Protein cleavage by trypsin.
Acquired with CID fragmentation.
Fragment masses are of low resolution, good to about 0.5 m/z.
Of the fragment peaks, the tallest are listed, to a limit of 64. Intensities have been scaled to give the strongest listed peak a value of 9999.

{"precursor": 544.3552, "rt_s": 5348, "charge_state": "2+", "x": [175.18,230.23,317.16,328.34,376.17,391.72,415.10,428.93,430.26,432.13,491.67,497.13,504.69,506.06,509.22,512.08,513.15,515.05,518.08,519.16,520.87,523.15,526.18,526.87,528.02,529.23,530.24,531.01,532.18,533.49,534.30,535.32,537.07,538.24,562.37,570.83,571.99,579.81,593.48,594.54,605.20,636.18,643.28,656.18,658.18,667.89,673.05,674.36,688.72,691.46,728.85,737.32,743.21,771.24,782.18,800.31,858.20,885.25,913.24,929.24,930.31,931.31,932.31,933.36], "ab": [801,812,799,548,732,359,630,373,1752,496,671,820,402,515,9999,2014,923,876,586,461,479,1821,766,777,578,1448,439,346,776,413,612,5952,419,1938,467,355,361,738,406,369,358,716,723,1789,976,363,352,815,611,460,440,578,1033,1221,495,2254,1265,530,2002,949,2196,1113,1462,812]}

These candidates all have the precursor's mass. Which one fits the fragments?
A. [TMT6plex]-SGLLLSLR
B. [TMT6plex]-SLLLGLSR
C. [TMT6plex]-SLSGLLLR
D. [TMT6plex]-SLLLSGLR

The answer is [TMT6plex]-SLLLSGLR, option D.

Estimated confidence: 95%
Annotation: 535.32 (p-H2O^2+), 800.31 (b6), 913.24 (b7), 656.18 (b4), 771.24 (y7), 743.21 (b5), 658.18 (y6), 515.05 (a3), 432.13 (y4), 782.18 (b6-H2O)